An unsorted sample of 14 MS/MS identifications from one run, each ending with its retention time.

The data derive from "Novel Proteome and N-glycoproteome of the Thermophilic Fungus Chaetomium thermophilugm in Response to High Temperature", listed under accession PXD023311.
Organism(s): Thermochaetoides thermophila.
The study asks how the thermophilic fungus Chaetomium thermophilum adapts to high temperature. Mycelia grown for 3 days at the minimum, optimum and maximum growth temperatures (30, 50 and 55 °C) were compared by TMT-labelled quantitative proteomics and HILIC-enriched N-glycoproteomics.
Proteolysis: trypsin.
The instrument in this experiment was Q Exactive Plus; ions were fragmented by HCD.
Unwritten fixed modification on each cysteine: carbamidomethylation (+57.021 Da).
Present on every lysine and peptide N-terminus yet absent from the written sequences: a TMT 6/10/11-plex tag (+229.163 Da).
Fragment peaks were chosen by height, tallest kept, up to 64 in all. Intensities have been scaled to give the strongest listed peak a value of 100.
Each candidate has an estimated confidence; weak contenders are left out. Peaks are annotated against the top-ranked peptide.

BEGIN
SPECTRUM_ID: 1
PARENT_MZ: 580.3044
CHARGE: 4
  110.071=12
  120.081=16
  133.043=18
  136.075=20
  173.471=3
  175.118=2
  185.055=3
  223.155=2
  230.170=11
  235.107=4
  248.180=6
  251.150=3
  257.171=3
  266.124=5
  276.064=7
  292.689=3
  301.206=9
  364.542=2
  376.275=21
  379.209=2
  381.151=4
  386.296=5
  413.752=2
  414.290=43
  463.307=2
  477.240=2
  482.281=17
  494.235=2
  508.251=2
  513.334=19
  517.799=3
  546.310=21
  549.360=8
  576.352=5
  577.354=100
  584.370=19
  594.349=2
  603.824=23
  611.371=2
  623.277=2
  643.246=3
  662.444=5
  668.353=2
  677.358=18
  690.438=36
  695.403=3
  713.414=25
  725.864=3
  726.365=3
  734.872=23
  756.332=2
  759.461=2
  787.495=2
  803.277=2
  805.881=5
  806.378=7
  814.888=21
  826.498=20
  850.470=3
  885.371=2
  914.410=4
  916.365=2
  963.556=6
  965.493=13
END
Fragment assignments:
y1 +K 376.275
y2 +H 513.334
y2 2+ 257.171
y3 +A 584.370
y3 2+ 292.689
y4 +E 713.414
y5 +L 826.498
y5 2+ 413.752
y6 +H 963.556
y6 2+ 482.281
y7 2+ +A 517.799
y8 2+ +G 546.310
y8 3+ 364.542
y9 2+ +D 603.824
y10 2+ +F 677.358
y11 2+ +D 734.872
y12 2+ +C 814.888
b1 +A 301.206
b2 +I 414.290
b3 +Y 577.354
b4 +I 690.438
b5 +C 850.470
b6 +D 965.493
y4-H2O 695.403
y10-H2O 2+ 668.353
y11-H2O 2+ 725.864
y11-NH3 2+ 726.365
y12-H2O 2+ 805.881
y12-NH3 2+ 806.378
a2 386.296
a3 549.360
a4 662.444
HL-CO internal 223.155
HL internal 251.150
GAH internal 266.124
CD internal 276.064
GAHL internal 379.209
DGAH internal 381.151
imm H 110.071
imm F 120.081
imm C(cam) 133.043
imm Y 136.075
cleaved tag 230.170
Rank 1: AIYICDFDGAHLEAHK, near certain, 99%
Eluted at 23.5 min

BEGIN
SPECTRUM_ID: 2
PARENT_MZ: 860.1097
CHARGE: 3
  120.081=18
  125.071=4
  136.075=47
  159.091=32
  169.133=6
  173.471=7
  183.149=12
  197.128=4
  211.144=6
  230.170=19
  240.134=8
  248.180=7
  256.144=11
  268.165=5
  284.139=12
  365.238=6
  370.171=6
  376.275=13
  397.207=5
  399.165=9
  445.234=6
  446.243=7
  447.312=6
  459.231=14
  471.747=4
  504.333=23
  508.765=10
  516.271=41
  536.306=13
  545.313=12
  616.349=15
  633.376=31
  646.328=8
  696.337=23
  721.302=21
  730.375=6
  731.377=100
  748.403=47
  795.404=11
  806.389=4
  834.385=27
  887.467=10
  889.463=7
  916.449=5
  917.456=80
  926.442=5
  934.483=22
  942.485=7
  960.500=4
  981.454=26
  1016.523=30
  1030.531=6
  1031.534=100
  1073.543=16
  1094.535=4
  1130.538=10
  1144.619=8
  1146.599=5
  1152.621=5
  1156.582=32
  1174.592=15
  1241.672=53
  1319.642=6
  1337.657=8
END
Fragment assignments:
y2 +KA 447.312
y3 +G 504.333
y4 +E 633.376
y5 +D 748.403
y6 +W 934.483
y7 +P 1031.534
y7 2+ 516.271
y8 +L 1144.619
y9 +P 1241.672
b2 +SE 446.243
b3 +V 545.313
b4 +A 616.349
b5 +D 731.377
b6 +W 917.456
b7 +V 1016.523
b8 +G 1073.543
b9 +T 1174.592
b10 +Y 1337.657
y6-NH3 2+ 459.231
b9-H2O 1156.582
b10-H2O 1319.642
a6 889.463
a9 1146.599
PL-CO internal 183.149
PL internal 211.144
PW-CO internal 256.144
PW internal 284.139
PWD internal 399.165
PWDEGK internal 942.485
imm Y 136.075
imm W 159.091
cleaved tag 230.170
Rank 1: SEVADWVGTYPLPWDEGKA, near certain, 99%
Eluted at 33.4 min

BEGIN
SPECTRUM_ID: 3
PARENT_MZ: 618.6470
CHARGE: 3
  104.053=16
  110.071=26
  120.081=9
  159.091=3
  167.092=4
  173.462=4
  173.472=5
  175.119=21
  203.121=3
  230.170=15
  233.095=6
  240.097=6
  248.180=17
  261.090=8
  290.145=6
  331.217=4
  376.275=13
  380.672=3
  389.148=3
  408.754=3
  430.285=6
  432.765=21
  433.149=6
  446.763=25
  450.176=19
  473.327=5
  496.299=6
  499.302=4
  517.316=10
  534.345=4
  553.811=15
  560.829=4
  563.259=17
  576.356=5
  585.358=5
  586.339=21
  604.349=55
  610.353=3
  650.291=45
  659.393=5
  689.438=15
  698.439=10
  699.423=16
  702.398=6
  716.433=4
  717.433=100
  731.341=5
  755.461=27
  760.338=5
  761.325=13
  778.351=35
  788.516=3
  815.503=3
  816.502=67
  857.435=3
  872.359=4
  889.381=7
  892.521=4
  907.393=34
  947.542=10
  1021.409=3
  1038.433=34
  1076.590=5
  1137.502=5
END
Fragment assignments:
y1 +R 175.119
y2 +D 290.145
y3 +C 450.176
y4 +I 563.259
y5 +S 650.291
y6 +Q 778.351
y7 +E 907.393
y8 +M 1038.433
y9 +V 1137.502
b1 +T 331.217
b2 +V 430.285
b3 +S 517.316
b4 +S 604.349
b5 +L 717.433
b6 +V 816.502
b7 +M 947.542
b8 +E 1076.590
y3-NH3 433.149
y6-H2O 760.338
y6-NH3 761.325
y6-H2O 2+ 380.672
y7-H2O 889.381
y8-NH3 1021.409
b3-H2O 499.302
b4-H2O 586.339
b5-H2O 699.423
a4 576.356
a5 689.438
ME-CO internal 233.095
ME internal 261.090
MEQ internal 389.148
imm M 104.053
cleaved tag 230.170
Rank 1: TVSSLVMEQSICDR, near certain, 99%
Eluted at 23.6 min

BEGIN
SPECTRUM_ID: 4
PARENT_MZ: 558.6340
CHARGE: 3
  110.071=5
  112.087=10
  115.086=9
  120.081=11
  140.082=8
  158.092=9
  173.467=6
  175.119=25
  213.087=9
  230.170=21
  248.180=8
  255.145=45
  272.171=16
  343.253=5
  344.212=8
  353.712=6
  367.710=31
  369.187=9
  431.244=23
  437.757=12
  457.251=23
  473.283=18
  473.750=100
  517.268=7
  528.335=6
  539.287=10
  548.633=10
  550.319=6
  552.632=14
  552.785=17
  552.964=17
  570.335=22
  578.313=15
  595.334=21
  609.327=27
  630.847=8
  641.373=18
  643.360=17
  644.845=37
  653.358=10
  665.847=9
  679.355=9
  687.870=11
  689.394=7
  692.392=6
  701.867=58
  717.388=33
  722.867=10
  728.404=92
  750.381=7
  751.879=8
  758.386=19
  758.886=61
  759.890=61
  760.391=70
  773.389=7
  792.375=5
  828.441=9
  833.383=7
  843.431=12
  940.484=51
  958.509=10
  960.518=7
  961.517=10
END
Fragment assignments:
y1 +R 175.119
y2 +P 272.171
y4 +AN 457.251
y5 +I 570.335
y6 +A 641.373
y7 +S 728.404
y8 +D 843.431
y9 +P 940.484
y12 2+ +SFR 665.847
b1 +N 344.212
b2 +S 431.244
b3 +F 578.313
b4 2+ +R 367.710
b6 2+ +PD 473.750
b7 2+ +S 517.268
b8 2+ +A 552.785
b9 2+ +I 609.327
b10 2+ +A 644.845
b11 2+ +N 701.867
y1-NH3 158.092
y2-NH3 255.145
y3-NH3 369.187
b4-NH3 717.388
a3 550.319
precursor-H2O 3+ 552.632
precursor-NH3 3+ 552.964
PD internal 213.087
imm R-NH3 112.087
imm F 120.081
cleaved tag 230.170
Rank 1: NSFRPDSAIANPR, near certain, 99%
Eluted at 13.1 min

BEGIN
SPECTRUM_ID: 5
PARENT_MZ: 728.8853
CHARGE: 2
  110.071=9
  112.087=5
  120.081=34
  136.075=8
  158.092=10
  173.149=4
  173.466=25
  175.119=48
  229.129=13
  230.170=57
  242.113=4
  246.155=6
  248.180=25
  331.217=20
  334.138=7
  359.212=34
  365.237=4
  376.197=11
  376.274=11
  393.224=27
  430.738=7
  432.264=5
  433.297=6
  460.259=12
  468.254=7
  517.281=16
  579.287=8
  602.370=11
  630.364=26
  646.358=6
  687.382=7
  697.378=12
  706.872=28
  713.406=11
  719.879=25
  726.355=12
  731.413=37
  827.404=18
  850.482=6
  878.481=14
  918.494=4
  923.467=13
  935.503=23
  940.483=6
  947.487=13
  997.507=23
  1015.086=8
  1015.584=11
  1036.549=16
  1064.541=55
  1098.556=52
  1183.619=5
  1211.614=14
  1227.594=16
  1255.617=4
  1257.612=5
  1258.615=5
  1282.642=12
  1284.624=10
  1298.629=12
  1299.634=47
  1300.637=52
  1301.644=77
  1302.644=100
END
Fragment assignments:
y1 +R 175.119
y2 +A 246.155
y3 +F 393.224
y5 +GE 579.287
y6 +F 726.355
y7 +T 827.404
y8 +L 940.483
y9 +G 997.507
y10 +T 1098.556
b1 +E 359.212
b2 +T 460.259
b3 +G 517.281
b4 +L 630.364
b5 +T 731.413
b6 +F 878.481
b7 +G 935.503
b8 +E 1064.541
b9 +F 1211.614
b10 +A 1282.642
y1-NH3 158.092
y2-NH3 229.129
y3-NH3 376.197
y8-NH3 923.467
b5-H2O 713.406
a1 331.217
a2 432.264
a4 602.370
a6 850.482
a8 1036.549
a9 1183.619
precursor-H2O 2+ 719.879
FGE internal 334.138
imm R-NH3 112.087
imm F 120.081
cleaved tag 230.170
Rank 1: ETGLTFGEFAR, near certain, 99%
Eluted at 25.4 min

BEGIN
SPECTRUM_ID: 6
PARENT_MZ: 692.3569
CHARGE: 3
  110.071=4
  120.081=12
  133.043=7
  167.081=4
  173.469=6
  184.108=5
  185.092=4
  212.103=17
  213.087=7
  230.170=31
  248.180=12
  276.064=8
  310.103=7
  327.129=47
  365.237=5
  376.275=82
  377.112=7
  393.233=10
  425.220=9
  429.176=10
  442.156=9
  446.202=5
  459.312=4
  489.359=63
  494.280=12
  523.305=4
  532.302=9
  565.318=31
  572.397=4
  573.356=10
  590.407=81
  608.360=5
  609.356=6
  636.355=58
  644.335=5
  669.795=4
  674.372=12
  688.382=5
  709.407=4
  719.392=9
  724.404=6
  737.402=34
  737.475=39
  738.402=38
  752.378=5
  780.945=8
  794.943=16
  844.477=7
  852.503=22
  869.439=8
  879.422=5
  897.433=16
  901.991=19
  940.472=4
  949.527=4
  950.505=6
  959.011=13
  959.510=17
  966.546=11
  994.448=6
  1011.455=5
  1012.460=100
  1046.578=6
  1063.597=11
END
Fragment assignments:
y1 +K 376.275
y2 +L 489.359
y3 +T 590.407
y4 +F 737.475
y5 +D 852.503
y6 +N 966.546
y7 +P 1063.597
y7 2+ 532.302
b1 +Y 393.233
b2 +T 494.280
b3 +A 565.318
b4 +A 636.355
b5 +T 737.402
b6 +C 897.433
b7 +D 1012.460
y3-H2O 572.397
y7-NH3 1046.578
b5-H2O 719.392
b6-H2O 879.422
b7-H2O 994.448
a1 365.237
a4 608.360
a5 709.407
a6 869.439
PN-CO internal 184.108
DP-CO internal 185.092
PN internal 212.103
DP internal 213.087
CD internal 276.064
DPN internal 327.129
TCD internal 377.112
DPND internal 442.156
imm F 120.081
imm C(cam) 133.043
cleaved tag 230.170
Rank 1: YTAATCDPNDFTLK, near certain, 99%
Eluted at 23.4 min

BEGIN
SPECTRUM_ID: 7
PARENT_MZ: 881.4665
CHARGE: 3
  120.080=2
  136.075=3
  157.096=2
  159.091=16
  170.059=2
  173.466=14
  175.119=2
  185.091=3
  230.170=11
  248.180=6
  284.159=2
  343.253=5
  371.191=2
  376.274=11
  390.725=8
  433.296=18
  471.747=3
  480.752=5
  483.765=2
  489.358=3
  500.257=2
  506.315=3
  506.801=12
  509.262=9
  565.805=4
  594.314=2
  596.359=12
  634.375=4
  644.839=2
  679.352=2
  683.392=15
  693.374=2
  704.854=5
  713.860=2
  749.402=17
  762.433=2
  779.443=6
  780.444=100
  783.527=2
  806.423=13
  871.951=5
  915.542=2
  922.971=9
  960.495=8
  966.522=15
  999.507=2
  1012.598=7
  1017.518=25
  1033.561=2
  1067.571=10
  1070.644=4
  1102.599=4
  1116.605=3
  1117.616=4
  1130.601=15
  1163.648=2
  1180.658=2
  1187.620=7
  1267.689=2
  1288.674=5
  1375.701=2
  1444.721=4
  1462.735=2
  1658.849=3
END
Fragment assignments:
y1 +K 376.274
y2 +G 433.296
y3 +Y 596.359
y4 +S 683.392
y5 +P 780.444
y5 2+ 390.725
y6 +W 966.522
y6 2+ 483.765
y7 +T 1067.571
y8 +L 1180.658
y9 +S 1267.689
b1 +I 343.253
b2 +Y 506.315
b3 +Q 634.375
b4 +D 749.402
b5 +G 806.423
b7 +PG 960.495
b8 +G 1017.518
b9 +L 1130.601
b10 +G 1187.620
b11 +T 1288.674
b12 +S 1375.701
b13 +S 1462.735
y5-H2O 762.433
b8-H2O 999.507
b13-H2O 1444.721
b15-H2O 1658.849
a9 1102.599
PS-CO internal 157.096
PS internal 185.091
imm Y 136.075
imm W 159.091
cleaved tag 230.170
Rank 1: IYQDGPGGLGTSSLTWPSYGK, near certain, 99%
Eluted at 30.2 min

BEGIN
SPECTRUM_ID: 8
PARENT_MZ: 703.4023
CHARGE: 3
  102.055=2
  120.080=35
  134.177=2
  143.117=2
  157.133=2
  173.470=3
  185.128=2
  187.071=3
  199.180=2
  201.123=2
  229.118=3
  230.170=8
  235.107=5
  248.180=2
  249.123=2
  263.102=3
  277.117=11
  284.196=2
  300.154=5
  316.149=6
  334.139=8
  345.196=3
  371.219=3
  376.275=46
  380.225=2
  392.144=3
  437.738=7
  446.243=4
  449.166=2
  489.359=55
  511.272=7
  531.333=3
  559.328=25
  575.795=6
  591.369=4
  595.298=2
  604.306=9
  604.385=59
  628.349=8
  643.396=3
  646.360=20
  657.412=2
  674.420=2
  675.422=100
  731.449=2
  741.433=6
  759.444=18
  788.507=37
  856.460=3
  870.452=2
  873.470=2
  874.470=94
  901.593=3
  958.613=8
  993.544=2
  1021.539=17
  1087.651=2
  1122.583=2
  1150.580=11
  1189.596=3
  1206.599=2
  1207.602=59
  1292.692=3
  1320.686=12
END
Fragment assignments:
y1 +K 376.275
y2 +I 489.359
y3 +D 604.385
y4 +A 675.422
y5 +I 788.507
y6 +L 901.593
y7 +G 958.613
y8 +E 1087.651
b1 +D 345.196
b2 +T 446.243
b3 +I 559.328
b4 +S 646.360
b5 +L 759.444
b6 +D 874.470
b7 +F 1021.539
b8 +E 1150.580
b9 +G 1207.602
b10 +L 1320.686
y4-H2O 657.412
b4-H2O 628.349
b5-H2O 741.433
b6-H2O 856.460
b9-H2O 1189.596
a3 531.333
a5 731.449
a7 993.544
a8 1122.583
a10 1292.692
IA-CO internal 157.133
IA internal 185.128
EG internal 187.071
IS internal 201.123
LD internal 229.118
DF-CO internal 235.107
FE-CO internal 249.123
DF internal 263.102
FE internal 277.117
GLI internal 284.196
EGL internal 300.154
SLD internal 316.149
FEG internal 334.139
DFE internal 392.144
DFEG internal 449.166
imm E 102.055
imm F 120.080
cleaved tag 230.170
Rank 1: DTISLDFEGLIADIK, near certain, 99%
Eluted at 36.2 min

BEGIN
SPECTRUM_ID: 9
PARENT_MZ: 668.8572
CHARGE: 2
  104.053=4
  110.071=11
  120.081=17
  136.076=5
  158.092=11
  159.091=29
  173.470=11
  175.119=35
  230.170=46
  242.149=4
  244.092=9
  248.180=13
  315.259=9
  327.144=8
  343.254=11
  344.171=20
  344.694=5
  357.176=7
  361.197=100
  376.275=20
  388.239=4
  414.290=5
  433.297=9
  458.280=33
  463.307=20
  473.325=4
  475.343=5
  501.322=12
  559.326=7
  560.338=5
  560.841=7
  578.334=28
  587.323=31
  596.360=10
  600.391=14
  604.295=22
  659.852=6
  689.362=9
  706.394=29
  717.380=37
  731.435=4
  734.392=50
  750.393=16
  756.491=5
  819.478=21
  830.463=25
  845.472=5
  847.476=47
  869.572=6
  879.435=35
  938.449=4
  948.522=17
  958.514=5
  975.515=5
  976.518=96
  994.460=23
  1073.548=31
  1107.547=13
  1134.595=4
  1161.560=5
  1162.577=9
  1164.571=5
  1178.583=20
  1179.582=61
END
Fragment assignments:
y1 +R 175.119
y2 +W 361.197
y5 +FLE 750.393
y6 +E 879.435
y7 +D 994.460
b1 +L 343.254
b2 +D 458.280
b3 +E 587.323
b4 +F 734.392
b5 +L 847.476
b6 +E 976.518
y1-NH3 158.092
y2-NH3 344.171
b6-H2O 958.514
a1 315.259
a3 559.326
a4 706.394
a5 819.478
a6 948.522
precursor-H2O 2+ 659.852
imm F 120.081
imm W 159.091
cleaved tag 230.170
Rank 1: LDEFLEWR, near certain, 99%
Eluted at 33.4 min

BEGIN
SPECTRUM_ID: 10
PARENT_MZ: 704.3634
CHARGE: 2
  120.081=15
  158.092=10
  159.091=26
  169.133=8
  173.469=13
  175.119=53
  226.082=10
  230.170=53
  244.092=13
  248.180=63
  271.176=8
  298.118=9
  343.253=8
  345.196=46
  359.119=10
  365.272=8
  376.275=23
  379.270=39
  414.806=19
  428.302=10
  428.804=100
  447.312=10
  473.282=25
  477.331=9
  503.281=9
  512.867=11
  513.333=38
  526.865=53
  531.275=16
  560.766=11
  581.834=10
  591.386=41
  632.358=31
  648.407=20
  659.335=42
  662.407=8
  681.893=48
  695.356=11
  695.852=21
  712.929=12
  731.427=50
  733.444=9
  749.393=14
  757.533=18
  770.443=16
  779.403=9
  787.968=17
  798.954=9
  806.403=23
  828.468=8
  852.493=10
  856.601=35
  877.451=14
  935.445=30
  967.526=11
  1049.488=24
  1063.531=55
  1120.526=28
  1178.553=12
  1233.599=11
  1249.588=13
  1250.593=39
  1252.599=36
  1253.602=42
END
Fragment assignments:
y1 +R 175.119
y4 +NAL 473.282
y6 +FE 749.393
y7 +Q 877.451
y8 +W 1063.531
b1 +D 345.196
b2 +W 531.275
b3 +Q 659.335
b4 +F 806.403
b5 +E 935.445
b6 +N 1049.488
b7 +A 1120.526
b8 +L 1233.599
y1-NH3 158.092
y2-NH3 271.176
a2 503.281
precursor-H2O 2+ 695.356
precursor-NH3 2+ 695.852
imm F 120.081
imm W 159.091
cleaved tag 230.170
Rank 1: DWQFENALR, near certain, 99%
Eluted at 25.9 min

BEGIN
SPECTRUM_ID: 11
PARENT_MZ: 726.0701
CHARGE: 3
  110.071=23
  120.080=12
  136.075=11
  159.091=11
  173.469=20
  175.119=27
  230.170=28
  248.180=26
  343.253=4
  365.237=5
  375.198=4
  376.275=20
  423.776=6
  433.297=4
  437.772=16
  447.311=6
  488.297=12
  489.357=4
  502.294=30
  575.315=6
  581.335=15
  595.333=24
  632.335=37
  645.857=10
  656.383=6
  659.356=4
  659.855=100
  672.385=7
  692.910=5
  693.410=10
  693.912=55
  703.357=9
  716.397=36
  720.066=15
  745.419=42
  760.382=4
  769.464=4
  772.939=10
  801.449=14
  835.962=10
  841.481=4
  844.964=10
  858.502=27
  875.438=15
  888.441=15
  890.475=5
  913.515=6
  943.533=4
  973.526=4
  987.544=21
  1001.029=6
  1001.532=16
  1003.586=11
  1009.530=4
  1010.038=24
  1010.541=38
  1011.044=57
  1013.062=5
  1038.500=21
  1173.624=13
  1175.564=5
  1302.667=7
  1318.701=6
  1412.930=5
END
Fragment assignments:
y1 +R 175.119
y3 +AE 375.198
y5 +SL 575.315
y6 +G 632.335
y7 +L 745.419
y8 +I 858.502
y9 +E 987.544
y10 +W 1173.624
y11 +E 1302.667
b4 2+ 437.772
b5 +E 1003.586
b5 2+ 502.294
b6 2+ +W 595.333
b7 +E 1318.701
b7 2+ 659.855
b8 2+ +I 716.397
b9 2+ +L 772.939
b10 2+ +G 801.449
b11 2+ +S 844.964
y8-NH3 841.481
b11-H2O 2+ 835.962
precursor-H2O 3+ 720.066
imm W 159.091
cleaved tag 230.170
Rank 1: KSAEEWEILGSLAER, near certain, 99%
Eluted at 28.9 min

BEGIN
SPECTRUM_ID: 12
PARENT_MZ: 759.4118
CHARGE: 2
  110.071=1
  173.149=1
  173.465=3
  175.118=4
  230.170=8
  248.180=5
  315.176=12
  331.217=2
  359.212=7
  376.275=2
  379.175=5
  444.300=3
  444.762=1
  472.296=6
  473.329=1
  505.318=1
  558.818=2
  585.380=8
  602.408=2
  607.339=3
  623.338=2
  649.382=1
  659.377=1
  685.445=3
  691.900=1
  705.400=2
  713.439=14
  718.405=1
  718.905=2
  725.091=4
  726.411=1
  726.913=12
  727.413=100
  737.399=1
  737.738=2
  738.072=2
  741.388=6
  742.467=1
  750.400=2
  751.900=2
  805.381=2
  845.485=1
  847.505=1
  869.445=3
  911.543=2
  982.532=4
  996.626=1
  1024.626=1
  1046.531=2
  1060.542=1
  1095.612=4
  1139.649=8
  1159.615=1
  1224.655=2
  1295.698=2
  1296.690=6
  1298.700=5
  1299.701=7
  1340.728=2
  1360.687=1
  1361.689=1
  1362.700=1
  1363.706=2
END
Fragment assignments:
y1 +R 175.118
y3 +GM[Oxidation] 379.175
y7 805.381
y9 +LQ 1046.531
y10 +I 1159.615
b1 +E 359.212
b2 +I 472.296
b3 +L 585.380
b4 +Q 713.439
b6 +PT 911.543
b7 +I 1024.626
b8 +D 1139.649
y3-CH4SO 315.176
y7-CH4SO 741.388
y8-CH4SO 869.445
y9-CH4SO 982.532
y10-CH4SO 1095.612
a1 331.217
a2 444.300
a4 685.445
a7 996.626
precursor-CH4SO 2+ 727.413
precursor-H2O 2+ 750.400
cleaved tag 230.170
Rank 1: EILQPTIDGM[Oxidation]R, near certain, 99%
Eluted at 19.3 min

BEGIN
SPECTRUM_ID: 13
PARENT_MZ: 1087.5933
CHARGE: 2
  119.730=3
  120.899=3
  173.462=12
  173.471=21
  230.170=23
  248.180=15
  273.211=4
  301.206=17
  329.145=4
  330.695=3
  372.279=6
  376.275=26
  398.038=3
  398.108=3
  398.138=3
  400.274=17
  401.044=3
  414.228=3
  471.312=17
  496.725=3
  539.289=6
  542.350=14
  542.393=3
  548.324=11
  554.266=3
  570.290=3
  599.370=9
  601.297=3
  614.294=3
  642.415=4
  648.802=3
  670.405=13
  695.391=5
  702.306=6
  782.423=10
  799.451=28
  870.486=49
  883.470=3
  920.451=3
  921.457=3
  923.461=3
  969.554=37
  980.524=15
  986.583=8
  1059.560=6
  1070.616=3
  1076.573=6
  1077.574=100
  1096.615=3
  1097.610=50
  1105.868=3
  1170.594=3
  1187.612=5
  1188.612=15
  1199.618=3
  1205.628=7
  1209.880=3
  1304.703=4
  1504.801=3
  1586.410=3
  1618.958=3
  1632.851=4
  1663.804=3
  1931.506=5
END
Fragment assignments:
y1 +K 376.275
y3 +GD 548.324
y4 +F 695.391
y5 +S 782.423
y6 +T 883.470
y7 +P 980.524
y8 +P 1077.574
y9 +Q 1205.628
y10 +V 1304.703
y14 1632.851
b1 +A 301.206
b2 +V 400.274
b3 +A 471.312
b4 +A 542.350
b5 +G 599.370
b6 +A 670.405
b7 +E 799.451
b8 +A 870.486
b9 +V 969.554
b10 +Q 1097.610
y8-H2O 1059.560
y9-H2O 1187.612
y9-NH3 1188.612
a1 273.211
a2 372.279
a6 642.415
AGAE internal 329.145
cleaved tag 230.170
Rank 1: AVAAGAEAVQPPTSFGDK, near certain, 99%
Eluted at 21.3 min

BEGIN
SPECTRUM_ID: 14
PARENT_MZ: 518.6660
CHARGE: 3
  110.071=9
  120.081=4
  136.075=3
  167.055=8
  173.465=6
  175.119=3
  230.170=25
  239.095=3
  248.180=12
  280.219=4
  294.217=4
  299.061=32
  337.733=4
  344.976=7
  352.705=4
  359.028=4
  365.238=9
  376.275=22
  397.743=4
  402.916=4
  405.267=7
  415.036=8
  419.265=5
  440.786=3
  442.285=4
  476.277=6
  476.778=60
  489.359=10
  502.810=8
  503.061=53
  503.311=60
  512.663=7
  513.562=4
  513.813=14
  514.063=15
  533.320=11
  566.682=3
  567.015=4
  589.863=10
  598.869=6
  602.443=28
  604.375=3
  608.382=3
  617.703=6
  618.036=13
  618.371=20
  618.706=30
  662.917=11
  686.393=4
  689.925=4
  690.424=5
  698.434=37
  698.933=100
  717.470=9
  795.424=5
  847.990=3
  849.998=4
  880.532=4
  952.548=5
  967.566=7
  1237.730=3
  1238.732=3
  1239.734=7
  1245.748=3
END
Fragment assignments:
y1 +K 376.275
y2 +L 489.359
y3 +L 602.443
y4 +D 717.470
y5 +Y 880.532
y6 +S 967.566
b1 2+ +K 294.217
b2 2+ +S 337.733
b3 2+ +Y 419.265
b4 +D 952.548
b4 2+ 476.778
b5 2+ +L 533.320
b6 2+ +L 589.863
precursor-H2O 3+ 512.663
imm Y 136.075
cleaved tag 230.170
Rank 1: KSYDLLK, near certain, 99%
Eluted at 19.1 min